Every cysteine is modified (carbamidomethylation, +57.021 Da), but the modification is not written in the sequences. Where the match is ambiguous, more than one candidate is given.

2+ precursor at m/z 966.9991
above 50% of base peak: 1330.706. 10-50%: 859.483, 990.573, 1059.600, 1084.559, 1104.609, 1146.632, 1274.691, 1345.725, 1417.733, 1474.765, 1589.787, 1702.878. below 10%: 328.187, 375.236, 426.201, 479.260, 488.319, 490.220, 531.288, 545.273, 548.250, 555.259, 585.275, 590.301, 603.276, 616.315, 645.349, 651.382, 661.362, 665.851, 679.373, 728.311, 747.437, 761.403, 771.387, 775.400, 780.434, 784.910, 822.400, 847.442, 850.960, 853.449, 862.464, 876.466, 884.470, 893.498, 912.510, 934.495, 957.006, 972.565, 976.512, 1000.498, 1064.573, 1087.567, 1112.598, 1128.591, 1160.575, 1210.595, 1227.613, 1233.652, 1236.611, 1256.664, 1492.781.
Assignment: MVLDGSPENPIEYITVR
Confidence: 99%
Could also be: none close
PTMs: none
Molecular formula: C85H137N21O28S
Theoretical neutral mass: 1931.9663 Da
Precursor error: +9.0 ppm
Share of listed intensity explained: 52%
Bond coverage: 13 of 16
Precursor neutral mass: 1931.984 Da
Order taken from the database: M1-V2, T15-R17
Fragment annotation:
- y11, 1330.706
- y13, 1474.765
- y8, 990.573
- y14, 1589.787
- y15, 1702.878
- y9, 1104.609
- y12, 1417.733
- y10, 1233.652
- y8-H2O, 972.565
- y5, 651.382
- y11++, 665.851
- y6, 780.434
- int. VLD, 328.187
- y7-NH3, 876.466
- y3, 375.236
- y9-NH3, 1087.567
- y7, 893.498
- y4, 488.319
- b6-H2O, 585.275
- b6, 603.276

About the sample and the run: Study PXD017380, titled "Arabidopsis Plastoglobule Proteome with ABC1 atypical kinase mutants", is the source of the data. Sample origin: Arabidopsis thaliana. The sample: strain: Col-0; time: 2.5 weeks growth; medium: soil, 16 hour photoperiod. Digestion was done with trypsin. The mass spectrometer was Q Exactive.